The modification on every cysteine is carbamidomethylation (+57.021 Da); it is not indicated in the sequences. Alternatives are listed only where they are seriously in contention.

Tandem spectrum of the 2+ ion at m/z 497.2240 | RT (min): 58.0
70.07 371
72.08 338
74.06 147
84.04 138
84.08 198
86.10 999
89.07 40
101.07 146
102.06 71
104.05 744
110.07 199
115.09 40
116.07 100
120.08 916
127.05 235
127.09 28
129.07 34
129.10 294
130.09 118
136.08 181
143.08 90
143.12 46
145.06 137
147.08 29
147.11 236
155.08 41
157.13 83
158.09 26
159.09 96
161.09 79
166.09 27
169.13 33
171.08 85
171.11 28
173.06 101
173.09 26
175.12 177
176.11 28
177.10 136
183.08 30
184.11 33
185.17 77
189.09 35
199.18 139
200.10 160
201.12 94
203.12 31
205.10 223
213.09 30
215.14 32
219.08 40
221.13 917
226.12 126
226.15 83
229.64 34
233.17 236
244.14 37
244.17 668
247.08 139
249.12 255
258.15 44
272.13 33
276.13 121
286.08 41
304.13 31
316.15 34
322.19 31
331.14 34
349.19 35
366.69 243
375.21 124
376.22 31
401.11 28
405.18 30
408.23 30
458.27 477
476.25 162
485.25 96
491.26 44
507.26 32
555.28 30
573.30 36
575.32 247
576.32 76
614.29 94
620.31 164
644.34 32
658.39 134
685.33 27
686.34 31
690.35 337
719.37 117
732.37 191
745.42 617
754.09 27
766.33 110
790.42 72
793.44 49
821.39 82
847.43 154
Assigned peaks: Imm-M (104.05), y2 (244.17), Imm-P (70.07), Imm-V (72.08), y6 (690.35), y1-H2O (129.10), y5 (575.32), y1 (147.11), Imm-K-NH3 (84.08), y4 (476.25), Imm-T (74.06), a2 (145.06), y3 (375.21), y1-NH3 (130.09), b2 (173.06), y2-H2O (226.15), y7 (821.39), b3-H2O (286.08), DVT internal (316.15), b4-H2O (401.11)
ID: GDMDVTMPK
Certainty: 0.99
Mods: none | Calculated monoisotopic mass: 992.4307 Da | Mass error: +2.8 ppm | Bonds covered: 7 of 8 | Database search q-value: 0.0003 | Protein's organism: Mus musculus | Order not fixed by the main ion series: G1-D2

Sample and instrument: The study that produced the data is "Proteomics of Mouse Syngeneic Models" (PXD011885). The biological source of the sample is Mus musculus. Experimental condition: strain: EMT6; tumor type: breast cancer; extract: membrane-enriched fraction. Protease used: trypsin. Instrument and fragmentation method: Q Exactive, HCD.